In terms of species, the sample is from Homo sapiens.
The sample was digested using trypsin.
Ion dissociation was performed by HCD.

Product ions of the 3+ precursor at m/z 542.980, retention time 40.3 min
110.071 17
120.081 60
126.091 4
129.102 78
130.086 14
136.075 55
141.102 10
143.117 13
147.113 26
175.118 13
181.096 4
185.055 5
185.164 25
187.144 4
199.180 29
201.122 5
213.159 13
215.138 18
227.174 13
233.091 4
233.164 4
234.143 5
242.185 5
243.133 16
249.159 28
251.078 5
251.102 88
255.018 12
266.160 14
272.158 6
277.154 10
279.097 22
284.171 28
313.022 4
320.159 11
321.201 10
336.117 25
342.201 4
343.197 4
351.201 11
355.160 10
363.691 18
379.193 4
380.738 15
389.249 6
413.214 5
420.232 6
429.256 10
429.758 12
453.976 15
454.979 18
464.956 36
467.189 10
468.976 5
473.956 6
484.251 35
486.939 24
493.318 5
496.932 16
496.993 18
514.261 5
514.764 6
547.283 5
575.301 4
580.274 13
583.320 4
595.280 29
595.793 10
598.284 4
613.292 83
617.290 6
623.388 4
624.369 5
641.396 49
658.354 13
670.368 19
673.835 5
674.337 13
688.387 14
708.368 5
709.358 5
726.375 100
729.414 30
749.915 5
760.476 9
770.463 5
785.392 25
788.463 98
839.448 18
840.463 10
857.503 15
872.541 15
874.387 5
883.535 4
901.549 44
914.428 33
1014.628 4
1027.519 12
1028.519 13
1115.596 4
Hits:
* (+42.01)-KITKAGFIIEAEHK | 50%
* KITK(+42.01)AGFIIEAEHK | 45%
Localization is not certain.
Protein match: Thioredoxin domain-containing protein 3 (NME8, Q8N427)
Position in protein: 176-189
Measured neutral mass: 1625.918 Da
Assigned peaks (first sequence):
726.375,y6
788.463,b7
613.292,y5
129.102,y1-18
120.081,Imm-F
641.396,b6
901.549,b8
484.251,y4
595.280,y5-18
284.171,y2
147.113,y1
363.691,y6^2
110.071,Imm-H
130.086,y1-17
266.160,y2-18
143.117,a1
321.201,b6^2
467.189,int(EAEH)
420.232,y7^2
708.368,y6-18
709.358,y6-17
413.214,y3
624.369,b6-17
623.388,b6-18
883.535,b8-18
1014.628,b9